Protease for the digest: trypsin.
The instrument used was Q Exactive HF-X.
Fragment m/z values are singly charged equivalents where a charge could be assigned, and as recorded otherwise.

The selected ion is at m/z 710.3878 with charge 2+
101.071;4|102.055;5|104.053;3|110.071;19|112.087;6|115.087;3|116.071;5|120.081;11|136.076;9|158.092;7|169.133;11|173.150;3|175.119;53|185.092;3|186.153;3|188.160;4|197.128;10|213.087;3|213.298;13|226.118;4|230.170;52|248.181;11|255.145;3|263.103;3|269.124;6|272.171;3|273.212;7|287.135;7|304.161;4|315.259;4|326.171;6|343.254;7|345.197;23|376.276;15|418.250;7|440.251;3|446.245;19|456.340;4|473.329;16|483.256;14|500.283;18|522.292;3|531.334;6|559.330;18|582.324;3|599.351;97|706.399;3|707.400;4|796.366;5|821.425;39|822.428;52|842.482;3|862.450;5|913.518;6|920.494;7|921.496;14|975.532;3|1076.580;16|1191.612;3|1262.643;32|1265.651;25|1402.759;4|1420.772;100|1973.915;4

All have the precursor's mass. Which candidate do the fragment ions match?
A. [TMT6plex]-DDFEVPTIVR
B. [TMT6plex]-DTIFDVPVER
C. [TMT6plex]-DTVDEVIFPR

The answer is [TMT6plex]-DTIFDVPVER, option B. b and y ions matched to peaks: 2 for A, 10 for B and 4 for C.

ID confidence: confident, 99%
Ion assignments: y(5) at 599.351, y(1) at 175.119, intact tag at 230.170, b(5) at 821.425, b(1) at 345.197, b(2) at 446.245, y(4) at 500.283, b(3) at 559.330, y(4)-17 at 483.256, immonium F at 120.081, a(2) at 418.250, y(2)-17 at 287.135, y(1)-17 at 158.092, b(6) at 920.494, PVE internal at 326.171, a(3) at 531.334, immonium R-17 at 112.087, immonium E at 102.055, y(2) at 304.161, y(5)-17 at 582.324, b(4) at 706.399